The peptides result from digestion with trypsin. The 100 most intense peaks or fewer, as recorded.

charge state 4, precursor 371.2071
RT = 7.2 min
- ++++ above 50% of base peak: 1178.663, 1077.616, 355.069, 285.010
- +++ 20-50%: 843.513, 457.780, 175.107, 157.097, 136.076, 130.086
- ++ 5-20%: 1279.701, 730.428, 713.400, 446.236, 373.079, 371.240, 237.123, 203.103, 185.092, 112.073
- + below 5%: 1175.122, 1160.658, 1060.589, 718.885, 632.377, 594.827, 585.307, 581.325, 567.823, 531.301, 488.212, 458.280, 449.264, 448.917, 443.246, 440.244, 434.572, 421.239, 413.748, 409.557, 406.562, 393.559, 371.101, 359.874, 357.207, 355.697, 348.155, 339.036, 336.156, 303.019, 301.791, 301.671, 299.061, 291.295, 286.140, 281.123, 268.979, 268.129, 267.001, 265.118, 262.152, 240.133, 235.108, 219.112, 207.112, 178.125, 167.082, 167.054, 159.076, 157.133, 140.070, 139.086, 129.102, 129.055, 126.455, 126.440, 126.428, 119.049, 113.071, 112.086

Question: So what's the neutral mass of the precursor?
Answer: The calculation (m/z − 1.00728) × 4 returns 1480.799 Da.

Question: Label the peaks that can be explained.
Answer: y2 +SR = 262.15 | y4 +PS = 446.24 | y5^2 +R = 301.67 | y6 +K = 730.43 | y7 +L = 843.51 | y8^2 +A = 457.78 | y9 +Y = 1077.62 | y9^3 = 359.87 | y10 +T = 1178.66 | y10^3 = 393.56 | y11 +T = 1279.70 | b2 +TT = 203.10 | y5-NH3 = 585.31 | y6-NH3 = 713.40 | y6-NH3^2 = 357.21 | y7-NH3^2 = 413.75 | y8-NH3^2 = 449.26 | y9-NH3 = 1060.59 | y10-H2O = 1160.66 | y10-NH3^2 = 581.33 | b2-H2O = 185.09 | b3-H2O = 286.14 | a2 = 175.11 | YA-CO internal = 207.11 | YA internal = 235.11 | TY-CO internal = 237.12 | TY internal = 265.12 | TYA internal = 336.16 | immonium R-NH3 = 112.09 | immonium Y = 136.08 | y8^2 13C = 458.28

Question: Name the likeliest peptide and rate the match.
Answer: TTTTYALKRPSSR (99%)

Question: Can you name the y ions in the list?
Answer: y2, y4, y5, y6, y7, y8, y9, y10 and y11.